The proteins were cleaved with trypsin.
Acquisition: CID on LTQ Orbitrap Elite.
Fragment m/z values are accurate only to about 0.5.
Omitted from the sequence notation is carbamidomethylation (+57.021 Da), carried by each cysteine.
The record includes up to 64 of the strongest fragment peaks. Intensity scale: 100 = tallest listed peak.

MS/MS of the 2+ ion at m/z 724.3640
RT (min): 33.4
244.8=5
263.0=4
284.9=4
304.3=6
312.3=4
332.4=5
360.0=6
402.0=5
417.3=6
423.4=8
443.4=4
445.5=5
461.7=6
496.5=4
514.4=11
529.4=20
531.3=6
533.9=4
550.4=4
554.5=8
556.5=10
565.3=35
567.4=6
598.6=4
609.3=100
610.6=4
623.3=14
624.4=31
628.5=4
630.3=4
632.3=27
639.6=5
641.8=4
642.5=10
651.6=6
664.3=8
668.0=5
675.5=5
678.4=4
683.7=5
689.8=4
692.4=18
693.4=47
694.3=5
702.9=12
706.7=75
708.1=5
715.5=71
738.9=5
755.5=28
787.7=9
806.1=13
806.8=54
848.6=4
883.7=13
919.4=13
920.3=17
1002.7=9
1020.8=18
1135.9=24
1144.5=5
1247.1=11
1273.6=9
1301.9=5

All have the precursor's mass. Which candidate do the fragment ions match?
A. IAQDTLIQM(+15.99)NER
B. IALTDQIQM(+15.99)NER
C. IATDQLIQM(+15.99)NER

Candidate A. Match counts for b and y ions: 15 for A, 12 for B and 13 for C.

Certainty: 99%
Matched peaks: 715.5 is precursor-H2O 2+ | 806.8 is y6 | 693.4 is y5 | 565.3 is y4 | 624.4 is b6-H2O | 755.5 is b7 | 632.3 is y10 2+ | 1135.9 is y9 | 529.4 is b5 | 1020.8 is y8 | 919.4 is y7 | 883.7 is b8 | 642.5 is b6 | 1002.7 is y8-H2O or a9 | 1273.6 is b11 | 304.3 is y2 | 694.3 is y5 isotope | 675.5 is y5-H2O | 668.0 is y11 2+